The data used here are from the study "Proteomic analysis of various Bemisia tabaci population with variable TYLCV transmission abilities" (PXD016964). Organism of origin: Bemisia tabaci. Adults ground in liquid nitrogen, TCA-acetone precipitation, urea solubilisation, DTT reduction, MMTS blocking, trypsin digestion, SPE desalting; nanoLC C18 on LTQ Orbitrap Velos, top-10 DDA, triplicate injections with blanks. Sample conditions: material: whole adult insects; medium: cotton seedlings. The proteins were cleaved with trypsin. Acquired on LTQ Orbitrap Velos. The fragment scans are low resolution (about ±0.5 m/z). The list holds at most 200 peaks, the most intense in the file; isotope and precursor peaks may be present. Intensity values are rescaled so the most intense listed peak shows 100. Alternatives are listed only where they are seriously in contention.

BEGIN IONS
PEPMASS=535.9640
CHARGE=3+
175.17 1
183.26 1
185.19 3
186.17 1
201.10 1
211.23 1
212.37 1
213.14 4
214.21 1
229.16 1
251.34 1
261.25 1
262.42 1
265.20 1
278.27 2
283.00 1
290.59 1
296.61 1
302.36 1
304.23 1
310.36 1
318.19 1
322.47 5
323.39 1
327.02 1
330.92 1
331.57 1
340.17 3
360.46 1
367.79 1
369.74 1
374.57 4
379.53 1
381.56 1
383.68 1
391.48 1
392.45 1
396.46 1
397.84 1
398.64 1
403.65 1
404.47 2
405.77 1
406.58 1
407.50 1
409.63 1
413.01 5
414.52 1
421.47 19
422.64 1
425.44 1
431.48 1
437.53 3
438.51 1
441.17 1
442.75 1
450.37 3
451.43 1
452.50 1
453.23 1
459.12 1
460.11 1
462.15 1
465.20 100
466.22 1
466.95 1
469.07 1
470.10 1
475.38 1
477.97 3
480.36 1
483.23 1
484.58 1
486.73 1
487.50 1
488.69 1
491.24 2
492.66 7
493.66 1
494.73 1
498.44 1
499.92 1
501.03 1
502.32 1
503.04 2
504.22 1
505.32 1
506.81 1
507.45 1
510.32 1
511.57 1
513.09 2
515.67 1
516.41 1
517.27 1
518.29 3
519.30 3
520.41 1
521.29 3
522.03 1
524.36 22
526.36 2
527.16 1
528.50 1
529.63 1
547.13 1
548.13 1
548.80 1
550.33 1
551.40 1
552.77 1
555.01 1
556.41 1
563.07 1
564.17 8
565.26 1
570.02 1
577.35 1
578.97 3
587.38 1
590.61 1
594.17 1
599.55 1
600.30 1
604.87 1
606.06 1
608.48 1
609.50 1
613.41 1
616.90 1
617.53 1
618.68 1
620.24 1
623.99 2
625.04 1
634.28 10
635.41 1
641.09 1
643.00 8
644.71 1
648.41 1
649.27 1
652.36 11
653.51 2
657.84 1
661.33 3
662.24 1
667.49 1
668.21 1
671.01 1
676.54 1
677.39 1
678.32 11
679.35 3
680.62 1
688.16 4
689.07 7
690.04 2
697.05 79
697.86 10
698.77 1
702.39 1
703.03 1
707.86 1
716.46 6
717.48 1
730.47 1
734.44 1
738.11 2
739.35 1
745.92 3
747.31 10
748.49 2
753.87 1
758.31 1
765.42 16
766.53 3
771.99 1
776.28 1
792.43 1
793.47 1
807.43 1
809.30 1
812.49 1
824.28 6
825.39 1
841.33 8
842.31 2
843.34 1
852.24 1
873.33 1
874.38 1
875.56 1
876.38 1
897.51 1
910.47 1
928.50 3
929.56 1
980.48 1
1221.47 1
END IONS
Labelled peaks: 421.47 y6^2+, 465.20 b9^2+, 477.97 y7^2+, 519.30 y8-18^2+, 564.17 y4, 565.26 y4 isotope, 578.97 b11^2+, 643.00 b12^2+, 652.36 b7, 653.51 b7 isotope, 661.33 y5-17, 662.24 y5-17 isotope, 678.32 y5, 679.35 y5 isotope, 716.46 b13^2+, 747.31 y13^2+, 765.42 b8, 766.53 b8 isotope, 824.28 y6-17, 825.39 y6-17 isotope, 841.33 y6, 842.31 y6 isotope, 928.50 b9, 929.56 b9 isotope
First choice: IPVVAATIYNNQFR [confident]
Intensity explained: 45% | Bond coverage: 8 of 13 | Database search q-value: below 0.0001 | From protein: Citrate synthase (BEMITA_LOCUS7857, A0A7S5HG23) | Protein positions: 211-224 | Organism: Bemisia tabaci | Observed mass: 1604.870 Da | Residues the ladder does not order: P2-T7